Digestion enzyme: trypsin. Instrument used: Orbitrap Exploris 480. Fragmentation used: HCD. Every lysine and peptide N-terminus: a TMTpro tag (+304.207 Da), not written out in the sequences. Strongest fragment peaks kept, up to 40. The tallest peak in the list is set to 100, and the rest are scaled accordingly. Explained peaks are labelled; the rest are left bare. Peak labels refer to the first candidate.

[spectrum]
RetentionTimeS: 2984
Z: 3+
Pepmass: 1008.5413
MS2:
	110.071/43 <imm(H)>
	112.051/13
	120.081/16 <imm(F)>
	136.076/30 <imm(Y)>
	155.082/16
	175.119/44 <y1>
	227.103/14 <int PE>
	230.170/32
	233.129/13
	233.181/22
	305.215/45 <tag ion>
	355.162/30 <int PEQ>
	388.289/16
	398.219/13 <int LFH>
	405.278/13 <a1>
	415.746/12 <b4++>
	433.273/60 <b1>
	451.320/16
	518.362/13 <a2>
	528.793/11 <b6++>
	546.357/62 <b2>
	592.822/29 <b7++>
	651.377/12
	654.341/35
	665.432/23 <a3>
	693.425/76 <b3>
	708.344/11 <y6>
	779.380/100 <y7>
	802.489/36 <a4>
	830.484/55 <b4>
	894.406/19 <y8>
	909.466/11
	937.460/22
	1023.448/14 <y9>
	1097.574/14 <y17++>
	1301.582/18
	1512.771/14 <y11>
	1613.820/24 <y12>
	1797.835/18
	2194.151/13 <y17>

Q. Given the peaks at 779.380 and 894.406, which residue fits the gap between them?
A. Taking the difference yields 115.026, in agreement with aspartate (D), residue mass 115.027.

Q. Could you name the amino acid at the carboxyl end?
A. Arginine (R).

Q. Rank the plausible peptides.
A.
1. QLFHPEQLITGKEDAANNYAR	firm

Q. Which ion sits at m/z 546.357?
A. m/z 546.357 corresponds to b2, i.e. the first 2 residues (QL), charge 1+.

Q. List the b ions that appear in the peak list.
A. b1, b2, b3, b4, b6 and b7.

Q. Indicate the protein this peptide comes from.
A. Tubulin alpha-1A chain (TUBA1A, Q71U36), residues 85 to 105; number of other genes with the same peptide: 5.

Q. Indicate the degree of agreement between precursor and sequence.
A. The error is -3.3 ppm relative to the theoretical m/z of 1008.5447.